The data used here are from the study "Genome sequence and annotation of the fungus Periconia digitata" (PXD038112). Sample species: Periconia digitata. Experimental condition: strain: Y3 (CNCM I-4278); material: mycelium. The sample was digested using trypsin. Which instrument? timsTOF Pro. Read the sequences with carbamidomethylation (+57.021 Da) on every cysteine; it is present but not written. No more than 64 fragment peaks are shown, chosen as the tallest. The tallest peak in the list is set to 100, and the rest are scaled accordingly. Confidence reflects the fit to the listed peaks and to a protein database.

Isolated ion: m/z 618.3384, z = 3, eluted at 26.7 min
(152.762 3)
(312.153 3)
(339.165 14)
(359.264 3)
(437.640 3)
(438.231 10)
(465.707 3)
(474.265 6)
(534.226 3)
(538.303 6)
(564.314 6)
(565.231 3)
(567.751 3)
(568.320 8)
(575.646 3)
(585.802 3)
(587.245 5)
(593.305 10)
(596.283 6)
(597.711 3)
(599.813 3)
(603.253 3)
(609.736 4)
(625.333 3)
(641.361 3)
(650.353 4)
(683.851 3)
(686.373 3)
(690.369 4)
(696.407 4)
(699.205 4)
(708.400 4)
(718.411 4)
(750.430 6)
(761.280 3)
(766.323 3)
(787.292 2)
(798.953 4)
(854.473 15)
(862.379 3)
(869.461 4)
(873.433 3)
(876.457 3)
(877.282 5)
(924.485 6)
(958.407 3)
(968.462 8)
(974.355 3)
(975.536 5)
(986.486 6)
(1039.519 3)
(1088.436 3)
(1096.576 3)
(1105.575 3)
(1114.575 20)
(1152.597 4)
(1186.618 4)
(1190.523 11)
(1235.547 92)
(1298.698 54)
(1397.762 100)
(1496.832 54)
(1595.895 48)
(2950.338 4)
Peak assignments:
686.373 → y6
1114.575 → y10
593.305 → y11²⁺ +A
1298.698 → y12 +L
1397.762 → y13 +V
1496.832 → y14 +V
1595.895 → y15 +V
690.369 → b13²⁺
1096.576 → y10-H2O
339.165 → b3-H2O
438.231 → b4-H2O
312.153 → internal-PDV
Possible identities:
1. EQVVVLAGTNRPDVLDK [near certain, 99%]
Molecular formula: C80H137N23O27
Calculated mass: 1852.0054 Da
Mass error: -6.5 ppm
From protein: AAA+ ATPase domain-containing protein (PDIGIT_LOCUS6185, A0A9W4UD28)
Position in protein: 544-560
Organism: Periconia digitata